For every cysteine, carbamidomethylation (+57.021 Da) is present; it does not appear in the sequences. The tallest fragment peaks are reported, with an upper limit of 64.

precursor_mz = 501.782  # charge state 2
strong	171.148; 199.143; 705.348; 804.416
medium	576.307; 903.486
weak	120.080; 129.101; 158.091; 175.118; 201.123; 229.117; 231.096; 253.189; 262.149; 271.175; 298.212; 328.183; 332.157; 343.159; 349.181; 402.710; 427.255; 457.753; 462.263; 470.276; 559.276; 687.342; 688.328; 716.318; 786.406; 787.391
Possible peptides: {"VVVENLSSR": "almost certain"}
Mods: none
Calculated mass: 1001.5506 Da
Explained intensity: 96%
Bond coverage: 8 of 8
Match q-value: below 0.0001
Protein match: Probable splicing factor, arginine/serine-rich 1 (rsp-1, Q23121)
Location: 131-139
Taxon: Caenorhabditis elegans
What each peak is: 804.416: y7, 171.148: a2, 199.143: b2, 705.348: y6, 576.307: y5, 903.486: y8, 349.181: y3, 229.117: int. VE, 201.123: int. LS, 462.263: y4, 175.118: y1, 343.159: int. VEN, 687.342: y6-18, 688.328: y6-17, 787.391: y7-17, 298.212: b3, 262.149: y2, 559.276: y5-17, 402.710: y7(2+), 786.406: y7-18, 332.157: y3-17, 158.091: y1-17, 328.183: int. VVE, 427.255: b4

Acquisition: Sample origin: Caenorhabditis elegans. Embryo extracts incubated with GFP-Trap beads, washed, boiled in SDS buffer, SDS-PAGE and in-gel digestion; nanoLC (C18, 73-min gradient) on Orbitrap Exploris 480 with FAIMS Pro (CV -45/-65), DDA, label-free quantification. The sample: material: embryos; treatment: heat stress (26 °C); extract: GFP-Trap immunoprecipitation. Digested with trypsin. The measurements used Orbitrap Exploris 480 as the mass spectrometer and HCD for fragmentation.